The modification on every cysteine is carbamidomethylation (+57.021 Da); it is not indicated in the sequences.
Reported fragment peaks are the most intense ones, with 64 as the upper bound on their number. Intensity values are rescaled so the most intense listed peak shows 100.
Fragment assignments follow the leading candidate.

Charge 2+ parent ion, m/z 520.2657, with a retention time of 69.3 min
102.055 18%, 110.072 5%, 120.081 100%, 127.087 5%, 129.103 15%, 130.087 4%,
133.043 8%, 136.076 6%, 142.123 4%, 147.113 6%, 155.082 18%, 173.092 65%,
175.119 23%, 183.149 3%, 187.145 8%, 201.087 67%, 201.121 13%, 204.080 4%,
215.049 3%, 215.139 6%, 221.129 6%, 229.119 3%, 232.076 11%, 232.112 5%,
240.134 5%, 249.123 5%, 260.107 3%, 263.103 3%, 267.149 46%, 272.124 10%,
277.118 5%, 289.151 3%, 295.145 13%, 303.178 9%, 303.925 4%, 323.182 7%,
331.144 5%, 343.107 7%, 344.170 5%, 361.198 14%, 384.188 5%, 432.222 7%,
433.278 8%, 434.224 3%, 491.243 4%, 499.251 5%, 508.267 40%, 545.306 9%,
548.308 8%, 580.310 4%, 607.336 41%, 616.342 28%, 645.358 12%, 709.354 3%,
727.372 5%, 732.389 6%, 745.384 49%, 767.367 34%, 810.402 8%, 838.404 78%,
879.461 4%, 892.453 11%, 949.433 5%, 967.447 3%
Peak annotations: 102.06 immonium E; 120.08 immonium F; 175.12 y(1)+; 267.15 a(2)+; 295.15 b(2)+; 303.18 y(2)+; 432.22 y(3)+; 545.31 y(4)+; 616.34 y(5)+; 727.37 y(6)-H2O+; 745.38 y(6)+; 892.45 y(7)+
Peptide: FFEALEQR
Assignment confidence: 0.99
Formula: C48H70N12O14; Share of listed intensity explained: 34%; Bond coverage: 7 of 7; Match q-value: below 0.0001; From protein: Rho guanine nucleotide exchange factor 16 (Arhgef16, Q3U5C8); Taxon: Mus musculus; Measured neutral mass: 1038.517 Da; Residues whose order the peaks leave open: none
Probably co-isolated: AEACVFWR, 2+, precursor 519.75. Ions: 201.09 b(2)+; 272.12 b(3)+; 361.20 y(2)+; 508.27 y(3)+; 607.34 y(4)+; 767.37 y(5)+; 838.40 y(6)+; 967.45 y(7)+

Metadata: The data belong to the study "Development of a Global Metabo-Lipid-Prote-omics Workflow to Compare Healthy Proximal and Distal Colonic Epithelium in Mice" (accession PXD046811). Organism(s): Mus musculus. The proteins underwent trypsin digestion. Acquisition details: instrument Q Exactive HF-X, fragmentation HCD.